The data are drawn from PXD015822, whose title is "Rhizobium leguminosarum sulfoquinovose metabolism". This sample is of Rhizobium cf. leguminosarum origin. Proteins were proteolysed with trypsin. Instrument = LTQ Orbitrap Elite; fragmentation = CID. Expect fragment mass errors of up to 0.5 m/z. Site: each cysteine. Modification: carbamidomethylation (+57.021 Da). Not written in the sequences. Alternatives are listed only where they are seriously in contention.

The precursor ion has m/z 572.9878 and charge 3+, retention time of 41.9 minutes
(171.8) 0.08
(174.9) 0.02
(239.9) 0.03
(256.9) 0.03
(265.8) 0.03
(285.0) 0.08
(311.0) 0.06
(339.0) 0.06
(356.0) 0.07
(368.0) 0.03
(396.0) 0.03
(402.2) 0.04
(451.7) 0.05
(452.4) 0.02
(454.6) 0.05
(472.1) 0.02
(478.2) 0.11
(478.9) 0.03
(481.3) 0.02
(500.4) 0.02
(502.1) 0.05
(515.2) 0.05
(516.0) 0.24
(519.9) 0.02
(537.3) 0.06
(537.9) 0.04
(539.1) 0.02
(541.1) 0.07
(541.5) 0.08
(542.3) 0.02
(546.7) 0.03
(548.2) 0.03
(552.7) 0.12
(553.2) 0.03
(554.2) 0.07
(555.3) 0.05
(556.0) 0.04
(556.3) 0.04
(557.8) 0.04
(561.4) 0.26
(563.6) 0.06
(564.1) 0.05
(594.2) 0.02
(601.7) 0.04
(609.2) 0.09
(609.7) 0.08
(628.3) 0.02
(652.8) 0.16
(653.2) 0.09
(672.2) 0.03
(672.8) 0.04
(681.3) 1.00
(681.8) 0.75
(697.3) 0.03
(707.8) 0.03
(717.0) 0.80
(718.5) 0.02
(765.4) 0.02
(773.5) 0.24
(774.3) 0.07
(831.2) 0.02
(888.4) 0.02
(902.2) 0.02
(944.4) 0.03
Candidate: GNLAGSITTHHLIINR (99%)
PTMs: none | Formula: C74H125N25O22 | Monoisotopic mass: 1715.9431 Da | Intensity explained: 54% | Bonds covered: 10 of 15 | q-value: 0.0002 | Order not fixed by the main ion series: G1-N2, T8-H10, I14-R16
Fragment matches: 402.2 is y(3), 515.2 is y(4), 628.3 is y(5), 765.4 is y(6), 552.7 is y(9)²⁺, 609.2 is y(10)²⁺, 652.8 is y(11)²⁺, 681.3 is y(12)²⁺, 717.0 is y(13)²⁺, 478.2 is y(13)³⁺, 773.5 is y(14)²⁺, 516.0 is y(14)³⁺, 171.8 is b(2), 285.0 is b(3), 356.0 is b(4), 601.7 is b(12)²⁺, 339.0 is b(4)-NH3, 256.9 is a(3)